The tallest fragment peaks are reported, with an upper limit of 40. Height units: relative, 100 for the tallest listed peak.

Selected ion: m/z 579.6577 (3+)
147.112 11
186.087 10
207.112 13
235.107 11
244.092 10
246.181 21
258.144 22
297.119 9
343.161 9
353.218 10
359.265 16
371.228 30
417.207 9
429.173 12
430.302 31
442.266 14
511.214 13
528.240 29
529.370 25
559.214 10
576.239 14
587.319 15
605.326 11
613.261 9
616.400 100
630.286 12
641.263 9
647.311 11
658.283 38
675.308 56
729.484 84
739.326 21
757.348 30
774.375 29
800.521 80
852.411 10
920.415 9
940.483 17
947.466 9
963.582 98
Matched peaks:
y6 616.400
y9 963.582
y7 729.484
y8 800.521
b6 675.308
b6-NH3 658.283
y4 430.302
b7-NH3 757.348
internal-ALSV 371.228
b5 528.240
b7 774.375
y5 529.370
internal-SVA 258.144
y2 246.181
y3 359.265
internal-YA-CO 207.112
b5-NH3 511.214
internal-NEGQ 429.173
a6 647.311
internal-YA 235.107
y1 147.112
internal-GQ 186.087
internal-NE 244.092
b3 343.161
b8-NH3 920.415
Ranked matches:
1) VNEGQFVYALSVAIVK - 99%
Modifications: none
Molecular formula: C81H129N19O23
Mass error: +0.2 ppm
Share of listed intensity explained: 82%
Cleavages seen: 12 of 15
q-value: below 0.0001
Observed mass: 1735.951 Da
Residues whose order the peaks leave open: V1-E3, G4-Q5

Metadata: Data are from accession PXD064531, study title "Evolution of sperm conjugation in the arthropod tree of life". Protein digestion was performed with trypsin. Spectra were acquired on Orbitrap Fusion Lumos.